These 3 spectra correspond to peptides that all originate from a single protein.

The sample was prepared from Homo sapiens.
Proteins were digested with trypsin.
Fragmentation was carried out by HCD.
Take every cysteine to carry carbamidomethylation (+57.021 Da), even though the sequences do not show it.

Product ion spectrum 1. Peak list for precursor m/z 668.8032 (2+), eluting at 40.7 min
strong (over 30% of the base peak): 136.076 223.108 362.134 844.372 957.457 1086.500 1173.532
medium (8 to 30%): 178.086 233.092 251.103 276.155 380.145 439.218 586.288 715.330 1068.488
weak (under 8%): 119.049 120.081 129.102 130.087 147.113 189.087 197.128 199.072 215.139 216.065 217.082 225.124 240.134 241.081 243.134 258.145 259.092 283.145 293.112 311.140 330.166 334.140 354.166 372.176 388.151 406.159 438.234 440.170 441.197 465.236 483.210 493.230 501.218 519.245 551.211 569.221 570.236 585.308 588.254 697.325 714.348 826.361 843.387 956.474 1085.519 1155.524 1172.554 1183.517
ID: YSEIEEFYQ(deam)K 0.99
Interpreted peaks: 120.081: immonium F; 129.102: y1-H2O; 130.087: y1-NH3; 136.076: immonium Y; 147.113: y1; 189.087: SE-CO internal; 199.072: SE-H2O internal; 215.139: EI-CO internal; 217.082: SE internal; 223.108: a2; 225.124: EI-H2O internal; 233.092: b2-H2O; 241.081: EE-H2O internal; 243.134: EI internal; 251.103: b2; 258.145: y2-H2O; 259.092: EE internal; 276.155: y2; 283.145: FY-CO internal; 293.112: YQ(deam) internal; 311.140: FY internal; 330.166: SEI internal; 354.166: EIE-H2O internal; 362.134: b3-H2O; 372.176: EIE internal; 380.145: b3; 388.151: EEF-H2O internal; 406.159: EEF internal; 439.218: y3; 465.236: a4; 493.230: b4; 501.218: EIEE internal; 519.245: IEEF internal; 569.221: EEFY internal; 586.288: y4; 697.325: y5-H2O; 715.330: y5; 826.361: y6-H2O; 844.372: y6; 957.457: y7; 1068.488: y8-H2O; 1086.500: y8; 1155.524: y9-H2O; 1173.532: y9

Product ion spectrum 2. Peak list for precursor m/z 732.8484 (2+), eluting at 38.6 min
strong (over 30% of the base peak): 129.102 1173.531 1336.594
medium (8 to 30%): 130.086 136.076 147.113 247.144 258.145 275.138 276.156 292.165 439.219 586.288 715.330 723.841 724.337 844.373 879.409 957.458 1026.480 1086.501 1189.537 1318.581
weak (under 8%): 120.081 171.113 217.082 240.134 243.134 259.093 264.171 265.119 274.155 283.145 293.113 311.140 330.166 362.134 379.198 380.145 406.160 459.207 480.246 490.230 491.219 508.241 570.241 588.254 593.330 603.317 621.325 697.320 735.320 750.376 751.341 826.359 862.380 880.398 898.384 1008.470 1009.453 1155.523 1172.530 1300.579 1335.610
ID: KYSEIEEFYQ(deam)K 0.99
Interpreted peaks: 120.081: immonium F; 129.102: y1-H2O; 130.086: y1-NH3; 136.076: immonium Y; 147.113: y1; 217.082: SE internal; 243.134: EI internal; 258.145: y2-H2O; 259.093: EE internal; 264.171: a2; 265.119: YQ(deam)-CO internal; 274.155: b2-H2O; 275.138: b2-NH3; 276.156: y2; 283.145: FY-CO internal; 292.165: b2; 293.113: YQ(deam) internal; 311.140: FY internal; 330.166: SEI internal; 362.134: YSE-H2O internal; 379.198: b3; 380.145: YSE internal; 406.160: EEF internal; 439.219: y3; 459.207: SEIE internal; 480.246: a4; 490.230: b4-H2O; 491.219: b4-NH3; 508.241: b4; 586.288: y4; 593.330: a5; 603.317: b5-H2O; 621.325: b5; 697.320: y5-H2O; 715.330: y5; 723.841: precursor-H2O++; 724.337: precursor-NH3++; 826.359: y6-H2O; 844.373: y6; 862.380: b7-NH3; 879.409: b7; 957.458: y7; 1008.470: b8-H2O; 1009.453: b8-NH3; 1026.480: b8; 1086.501: y8; 1155.523: y9-H2O; 1173.531: y9; 1189.537: b9; 1300.579: b10-H2O; 1318.581: b10; 1336.594: y10

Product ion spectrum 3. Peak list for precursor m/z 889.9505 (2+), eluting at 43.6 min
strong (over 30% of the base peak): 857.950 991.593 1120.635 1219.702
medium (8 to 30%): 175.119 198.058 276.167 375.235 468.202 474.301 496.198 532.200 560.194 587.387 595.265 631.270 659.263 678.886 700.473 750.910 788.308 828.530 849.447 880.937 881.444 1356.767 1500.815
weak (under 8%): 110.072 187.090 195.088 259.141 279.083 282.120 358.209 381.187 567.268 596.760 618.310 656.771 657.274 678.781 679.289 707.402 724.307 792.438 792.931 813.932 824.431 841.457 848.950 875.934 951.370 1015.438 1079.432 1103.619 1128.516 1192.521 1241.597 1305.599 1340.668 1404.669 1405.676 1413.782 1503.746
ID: MM(ox)SGHVEYQILVVTR 0.98
Interpreted peaks: 110.072: immonium H; 175.119: y1; 195.088: GH internal; 259.141: y2-NH3; 276.167: y2; 279.083: b2; 282.120: SGH internal; 358.209: y3-NH3; 375.235: y3; 381.187: SGHV internal; 474.301: y4; 496.198: b5-CH4SO; 532.200: a5; 560.194: b5; 587.387: y5; 595.265: b6-CH4SO; 596.760: b10++; 631.270: a6; 659.263: b6; 678.886: y11++; 700.473: y6; 707.402: y12++; 724.307: b7-CH4SO; 750.910: y13++; 788.308: b7; 824.431: y14++; 828.530: y7; 857.950: precursor-CH4SO++; 880.937: precursor-H2O++; 881.444: precursor-NH3++; 951.370: b8; 991.593: y8; 1079.432: b9; 1103.619: y9-NH3; 1120.635: y9; 1128.516: b10-CH4SO; 1192.521: b10; 1219.702: y10; 1241.597: b11-CH4SO; 1305.599: b11; 1340.668: b12-CH4SO; 1356.767: y11; 1404.669: b12; 1405.676: b12 13C; 1413.782: y12; 1500.815: y13; 1503.746: b13

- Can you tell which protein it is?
  HCLS1-binding protein 3 (HS1BP3, Q53T59).

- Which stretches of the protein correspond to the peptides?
  MMSGHVEYQILVVTR (34-48), KYSEIEEFYQK (70-80), YSEIEEFYQK (71-80).

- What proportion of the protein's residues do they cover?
  Residue count: 26 covered of 392 total (7%).